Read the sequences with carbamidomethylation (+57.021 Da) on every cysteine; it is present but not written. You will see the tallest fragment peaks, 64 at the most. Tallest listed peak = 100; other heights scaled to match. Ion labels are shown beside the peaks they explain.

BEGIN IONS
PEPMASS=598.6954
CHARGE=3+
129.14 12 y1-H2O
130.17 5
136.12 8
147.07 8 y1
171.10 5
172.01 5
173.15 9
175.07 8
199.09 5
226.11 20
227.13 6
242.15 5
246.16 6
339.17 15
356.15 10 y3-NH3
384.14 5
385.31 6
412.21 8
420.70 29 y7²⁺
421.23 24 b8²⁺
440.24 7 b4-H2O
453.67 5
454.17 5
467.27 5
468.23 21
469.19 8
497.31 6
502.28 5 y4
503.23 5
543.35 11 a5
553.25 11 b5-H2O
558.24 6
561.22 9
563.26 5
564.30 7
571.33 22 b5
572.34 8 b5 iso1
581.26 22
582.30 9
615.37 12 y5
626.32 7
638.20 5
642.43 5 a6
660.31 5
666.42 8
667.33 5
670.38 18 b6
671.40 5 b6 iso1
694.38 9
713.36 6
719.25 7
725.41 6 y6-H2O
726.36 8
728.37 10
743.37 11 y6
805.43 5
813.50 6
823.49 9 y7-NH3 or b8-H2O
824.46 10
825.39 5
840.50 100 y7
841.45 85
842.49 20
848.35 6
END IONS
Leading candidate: KISEIVNGLPQLELLK [0.99]
PTMs: none
Elemental formula: C82H144N20O24
Mass error: -1.0 ppm
Intensity explained: 42%
Bond coverage: 8 of 15
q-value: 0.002
From protein: Peptidase M16C associated (Tery_1179, Q116N7)
Residues: 704-719
Species: Trichodesmium erythraeum
Termini: one end was not made by the enzyme
Stretches of unproven order: K1-I5, N7-G8, E13-L15

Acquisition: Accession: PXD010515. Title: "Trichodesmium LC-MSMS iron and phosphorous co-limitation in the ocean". Material from Trichodesmium erythraeum IMS101 was analysed. The sample: strain: IMS101. Protease: trypsin. Measured on Orbitrap Fusion. Fragment tolerance: 0.5 m/z.